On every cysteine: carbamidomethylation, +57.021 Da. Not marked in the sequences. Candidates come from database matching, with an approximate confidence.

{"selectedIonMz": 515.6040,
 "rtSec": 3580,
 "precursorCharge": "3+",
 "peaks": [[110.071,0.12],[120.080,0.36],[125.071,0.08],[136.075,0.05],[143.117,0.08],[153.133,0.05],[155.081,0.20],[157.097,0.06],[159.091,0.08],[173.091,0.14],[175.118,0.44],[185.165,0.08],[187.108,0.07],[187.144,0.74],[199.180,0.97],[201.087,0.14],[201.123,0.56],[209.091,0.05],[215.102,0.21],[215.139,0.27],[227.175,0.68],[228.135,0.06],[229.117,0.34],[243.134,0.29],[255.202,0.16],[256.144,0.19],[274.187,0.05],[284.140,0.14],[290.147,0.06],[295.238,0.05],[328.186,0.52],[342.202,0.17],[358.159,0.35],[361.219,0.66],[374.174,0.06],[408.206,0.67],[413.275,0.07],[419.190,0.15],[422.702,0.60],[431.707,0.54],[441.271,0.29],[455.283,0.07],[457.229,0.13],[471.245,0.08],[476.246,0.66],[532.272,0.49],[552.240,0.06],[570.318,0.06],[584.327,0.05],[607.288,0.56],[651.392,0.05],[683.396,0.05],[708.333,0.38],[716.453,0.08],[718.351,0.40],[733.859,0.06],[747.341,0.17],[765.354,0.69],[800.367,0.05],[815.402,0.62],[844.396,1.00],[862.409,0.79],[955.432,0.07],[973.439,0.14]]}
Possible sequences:
- ILVDLEPGTMDSVR - 99%
Calculated monoisotopic mass: 1543.7916 Da; Precursor mass error: -0.9 ppm; Explained intensity: 67%; Stretches of unproven order: V3-D4, L5-E6
What each peak is: 175.118 -> y(1)+, 274.187 -> y(2)+, 361.219 -> y(3)+, 476.246 -> y(4)+, 607.288 -> y(5)+, 708.333 -> y(6)+, 765.354 -> y(7)+, 862.409 -> y(8)+, 431.707 -> y(8)++, 227.175 -> b(2)+, 441.271 -> b(4)+, 683.396 -> b(6)+, 747.341 -> y(7)-H2O+, 374.174 -> y(7)-H2O++, 844.396 -> y(8)-H2O+, 422.702 -> y(8)-H2O++, 973.439 -> y(9)-H2O+, 199.180 -> a(2)+, 413.275 -> a(4)+, 155.081 -> int. PG, 187.108 -> int. SV, 201.123 -> int. DL-CO, 215.102 -> int. VD, 215.139 -> int. LE-CO, 229.117 -> int. DL, 243.134 -> int. LE, 328.186 -> int. LVD, 358.159 -> int. DLE, 457.229 -> int. VDLE

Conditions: Source species: Homo sapiens. Sample details: strain: HCA2-hTert; material: primary fibroblasts; genotype: ATG7 knockout; treatment: heavy SILAC labeling (13C6 Arg, 13C6 Lys); time: 4 days of labeling; medium: SILAC MEM with 15% dialyzed FBS; setting: confluent quiescent culture. Precursor fragmentation: HCD.